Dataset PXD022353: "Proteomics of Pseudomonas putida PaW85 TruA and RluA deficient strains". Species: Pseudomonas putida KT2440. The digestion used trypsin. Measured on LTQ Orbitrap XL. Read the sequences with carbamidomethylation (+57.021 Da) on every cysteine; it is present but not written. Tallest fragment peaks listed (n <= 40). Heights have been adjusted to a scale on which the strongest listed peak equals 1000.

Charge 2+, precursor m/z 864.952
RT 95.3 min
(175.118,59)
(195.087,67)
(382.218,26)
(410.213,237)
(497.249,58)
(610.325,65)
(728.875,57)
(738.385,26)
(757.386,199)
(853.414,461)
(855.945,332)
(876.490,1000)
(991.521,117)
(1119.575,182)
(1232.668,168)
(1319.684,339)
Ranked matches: {"SKGHSLQDPYLNTLR": "99%"}
Formula: C75H121N23O24
Protein match: RNA-binding protein Hfq (hfq, Q88DD3)
Residues: 2-16
Species: Pseudomonas putida
Neutral mass: 1727.889 Da
Peak identities:
| m/z | ion |
|---|---|
| 175.118 | y1 |
| 876.490 | y7 |
| 991.521 | y8 |
| 1119.575 | y9 |
| 1232.668 | y10 |
| 1319.684 | y11 |
| 728.875 | y12^2+ |
| 757.386 | y13^2+ |
| 410.213 | b4 |
| 497.249 | b5 |
| 610.325 | b6 |
| 738.385 | b7 |
| 853.414 | b8 |
| 382.218 | a4 |
| 855.945 | p-H2O^2+ |
| 195.087 | internal GH |